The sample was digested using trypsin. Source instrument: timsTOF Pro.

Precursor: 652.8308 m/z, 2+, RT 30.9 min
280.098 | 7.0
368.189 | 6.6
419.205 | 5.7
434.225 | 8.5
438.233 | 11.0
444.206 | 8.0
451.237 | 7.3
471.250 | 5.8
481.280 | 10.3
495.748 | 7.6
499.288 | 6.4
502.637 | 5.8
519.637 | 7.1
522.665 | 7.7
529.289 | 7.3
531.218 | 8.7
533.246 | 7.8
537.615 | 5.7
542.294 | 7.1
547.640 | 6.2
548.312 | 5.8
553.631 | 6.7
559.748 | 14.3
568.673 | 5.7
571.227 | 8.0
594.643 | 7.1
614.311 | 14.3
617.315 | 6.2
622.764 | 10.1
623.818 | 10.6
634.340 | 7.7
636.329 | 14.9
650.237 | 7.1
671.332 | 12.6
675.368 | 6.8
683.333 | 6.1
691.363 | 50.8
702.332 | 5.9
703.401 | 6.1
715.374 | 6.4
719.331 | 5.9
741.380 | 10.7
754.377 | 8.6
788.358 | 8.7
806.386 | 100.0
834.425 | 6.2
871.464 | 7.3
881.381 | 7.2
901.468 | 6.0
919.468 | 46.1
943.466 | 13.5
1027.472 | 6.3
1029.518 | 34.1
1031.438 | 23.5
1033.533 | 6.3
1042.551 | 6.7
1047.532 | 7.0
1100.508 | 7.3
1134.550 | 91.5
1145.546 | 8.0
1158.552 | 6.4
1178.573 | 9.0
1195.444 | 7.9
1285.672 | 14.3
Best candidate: AVSQIDGSLSEAK (confidence 0.99)
Modified residues: none
Elemental formula: C54H93N15O22
Calculated monoisotopic mass: 1303.6620 Da
Precursor error: -11.4 ppm
Backbone bonds with an ion: 9 of 12
Precursor neutral mass: 1303.647 Da
Peak identities: b4-H2O 368.189, y4 434.225, internal SQID 444.206, y9-H2O 2+ 451.237, b5-H2O 481.280, b5 499.288, y5-H2O 529.289, b6 614.311, y12 2+ 617.315, y6 634.340, b7 671.332, y7 691.363, y8 806.386, b9 871.464, y9-H2O 901.468, y9 919.468, y10-H2O 1029.518, y10 1047.532, y11 1134.550, b12 1158.552